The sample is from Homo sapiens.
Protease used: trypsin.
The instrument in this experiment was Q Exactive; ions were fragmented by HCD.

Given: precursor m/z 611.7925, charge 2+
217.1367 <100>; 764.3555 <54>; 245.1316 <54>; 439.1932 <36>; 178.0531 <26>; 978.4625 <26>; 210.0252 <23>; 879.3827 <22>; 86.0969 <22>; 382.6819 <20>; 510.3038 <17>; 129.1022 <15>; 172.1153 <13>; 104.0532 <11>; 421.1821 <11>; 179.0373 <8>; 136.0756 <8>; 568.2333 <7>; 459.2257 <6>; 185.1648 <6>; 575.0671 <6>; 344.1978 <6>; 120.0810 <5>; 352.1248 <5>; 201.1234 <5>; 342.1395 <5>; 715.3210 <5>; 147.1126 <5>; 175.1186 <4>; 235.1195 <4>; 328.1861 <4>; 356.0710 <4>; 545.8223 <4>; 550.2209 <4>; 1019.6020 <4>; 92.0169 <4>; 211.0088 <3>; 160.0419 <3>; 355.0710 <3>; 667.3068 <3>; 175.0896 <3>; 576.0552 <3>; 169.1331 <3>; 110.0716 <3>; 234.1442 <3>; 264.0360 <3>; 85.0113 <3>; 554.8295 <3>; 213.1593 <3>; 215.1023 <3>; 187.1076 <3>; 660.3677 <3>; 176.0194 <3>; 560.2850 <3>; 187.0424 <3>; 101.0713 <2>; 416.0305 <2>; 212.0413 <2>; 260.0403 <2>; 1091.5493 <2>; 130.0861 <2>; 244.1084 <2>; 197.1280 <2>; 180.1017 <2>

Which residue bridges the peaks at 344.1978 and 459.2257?
Between the peaks lies a gap of 115.0279, matching aspartate (D), for which the residue mass is 115.0269.

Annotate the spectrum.
- y3, 342.1395
- y4, 439.1932
- y5, 568.2333
- y6, 667.3068
- y7, 764.3555
- y7^2, 382.6819
- y8, 879.3827
- y9, 978.4625
- y10, 1091.5493
- b2, 245.1316
- b3, 344.1978
- b4, 459.2257
- y4-H2O, 421.1821
- y5-H2O, 550.2209
- a2, 217.1367
- int. PV-CO, 169.1331
- int. IV-CO, 185.1648
- int. VD-CO, 187.1076
- int. PV, 197.1280
- int. IV, 213.1593
- int. VD, 215.1023
- int. PH, 235.1195
- int. IVD, 328.1861
- int. PVEPH, 560.2850
- immonium L/I, 86.0969
- immonium M, 104.0532
- immonium H, 110.0716

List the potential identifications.
MIVDPVEPHGE
Assignment confidence: confident, 99%

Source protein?
Transcription intermediary factor 1-beta (TRIM28, Q13263), residues 378 to 388.

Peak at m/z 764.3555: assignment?
The identity of the m/z 764.3555 peak is y7: the last 7 residues (PVEPHGE), charge 1+.

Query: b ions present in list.
b2, b3 and b4.